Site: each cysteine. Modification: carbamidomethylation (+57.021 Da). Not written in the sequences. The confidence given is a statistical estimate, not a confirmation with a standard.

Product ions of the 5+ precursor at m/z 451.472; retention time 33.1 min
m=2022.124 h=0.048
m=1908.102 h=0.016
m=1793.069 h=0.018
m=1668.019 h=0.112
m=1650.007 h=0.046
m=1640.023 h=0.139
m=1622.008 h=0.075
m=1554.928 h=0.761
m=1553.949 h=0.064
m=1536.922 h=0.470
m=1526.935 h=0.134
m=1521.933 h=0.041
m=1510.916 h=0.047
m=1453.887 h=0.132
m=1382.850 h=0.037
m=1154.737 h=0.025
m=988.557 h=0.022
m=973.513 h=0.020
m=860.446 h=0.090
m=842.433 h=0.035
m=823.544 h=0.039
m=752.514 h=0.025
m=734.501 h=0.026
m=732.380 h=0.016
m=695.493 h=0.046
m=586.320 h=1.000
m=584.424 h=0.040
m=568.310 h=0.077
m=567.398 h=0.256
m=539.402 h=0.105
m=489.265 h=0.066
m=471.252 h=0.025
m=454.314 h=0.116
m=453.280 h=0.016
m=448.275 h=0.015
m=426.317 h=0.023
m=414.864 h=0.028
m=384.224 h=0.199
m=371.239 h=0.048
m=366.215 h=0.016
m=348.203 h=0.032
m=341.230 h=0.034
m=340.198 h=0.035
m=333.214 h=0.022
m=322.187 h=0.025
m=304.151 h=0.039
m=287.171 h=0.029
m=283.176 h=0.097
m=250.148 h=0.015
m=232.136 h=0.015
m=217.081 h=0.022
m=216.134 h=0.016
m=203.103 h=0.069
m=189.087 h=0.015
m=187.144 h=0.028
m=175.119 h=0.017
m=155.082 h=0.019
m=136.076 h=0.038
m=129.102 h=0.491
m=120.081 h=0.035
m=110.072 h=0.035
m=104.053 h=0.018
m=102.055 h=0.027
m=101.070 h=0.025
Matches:
#1 RLALLKGASKKSEATIPGKTPS (0.99)
PTMs: none; Elemental formula: C99H177N29O30; Calculated monoisotopic mass: 2252.3216 Da; Intensity explained: 74%; Bonds covered: 13 of 21; Organism: Mus musculus; Measured neutral mass: 2252.324 Da; Order taken from the database: R1-A3, S9-E13, G18-K19, P21-S22
Fragment assignments: y6 at 586.320, b15 at 1554.928, b15-H2O at 1536.922, b5 at 567.398, int(PGKT) at 384.224, a16 at 1640.023, a15 at 1526.935, b14 at 1453.887, b4 at 454.314, b16 at 1668.019, a5 at 539.402, int(PGK) at 283.176, y6-H2O at 568.310, y2 at 203.103, y5 at 489.265, b16-H2O at 1650.007, b6 at 695.493, y3 at 304.151, b8 at 823.544, b13 at 1382.850, b3 at 341.230, int(ASK) at 287.171, imm E at 102.055, b7-H2O at 734.501, y5-H2O at 471.252, b7 at 752.514, a4 at 426.317, int(SE) at 217.081, int(PG) at 155.082, int(SK) at 216.134, int(SE-CO) at 189.087

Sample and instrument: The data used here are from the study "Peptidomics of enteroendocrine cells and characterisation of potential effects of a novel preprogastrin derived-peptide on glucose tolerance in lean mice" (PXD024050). organism=Mus musculus. Protease digestion: not performed. Source instrument: Q Exactive.